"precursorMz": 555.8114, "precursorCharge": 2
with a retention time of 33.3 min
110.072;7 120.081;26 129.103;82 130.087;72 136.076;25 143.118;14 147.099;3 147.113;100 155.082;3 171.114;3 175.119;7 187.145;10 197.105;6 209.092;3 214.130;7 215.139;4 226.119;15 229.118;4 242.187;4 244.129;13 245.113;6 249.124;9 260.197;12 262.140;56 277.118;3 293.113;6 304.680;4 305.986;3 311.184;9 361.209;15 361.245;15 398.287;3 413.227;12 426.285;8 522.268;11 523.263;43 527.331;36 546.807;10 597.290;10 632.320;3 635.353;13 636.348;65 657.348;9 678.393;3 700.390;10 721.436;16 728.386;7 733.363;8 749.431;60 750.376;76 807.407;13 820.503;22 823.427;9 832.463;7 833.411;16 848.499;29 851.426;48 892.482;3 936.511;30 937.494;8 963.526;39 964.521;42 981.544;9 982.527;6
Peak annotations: 129.103: y1-H2O, 130.087: y1-NH3, 136.076: Y immonium, 147.113: y1, 242.187: y2-H2O, 260.197: y2, 361.245: y3, 522.268: b4, 546.807: prec-H2O²⁺, 635.353: b5, 750.376: b6, 823.427: a7, 833.411: b7-H2O, 851.426: b7, 936.511: y8-H2O, 937.494: y8-NH3
Plausible peptides:
  RTYTIDTLK	confident
Modifications: none
Explained intensity: 43%
Bonds covered: 5 of 8
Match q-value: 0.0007
From protein: Probable nicotinate-nucleotide adenylyltransferase (nadD, Q182L2)
Location: 107-115
Organism: Clostridioides difficile
Neutral mass: 1109.608 Da
Probably co-isolated: GPRPDIIVDK, charge 2, m/z 555.32; its peaks: 155.082: b2, 262.140: y2, 311.184: b3, 361.209: y3, 523.263: b5, 636.348: b6, 749.431: b7, 848.499: b8, 963.526: b9

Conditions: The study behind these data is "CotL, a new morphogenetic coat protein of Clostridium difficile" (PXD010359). Organism of origin: Clostridioides difficile 630. Recorded for this sample: strain: 630; material: spores; extract: total spore proteins, urea 8 M. Digestion enzyme: trypsin. Instrument = Q Exactive HF; fragmentation = HCD.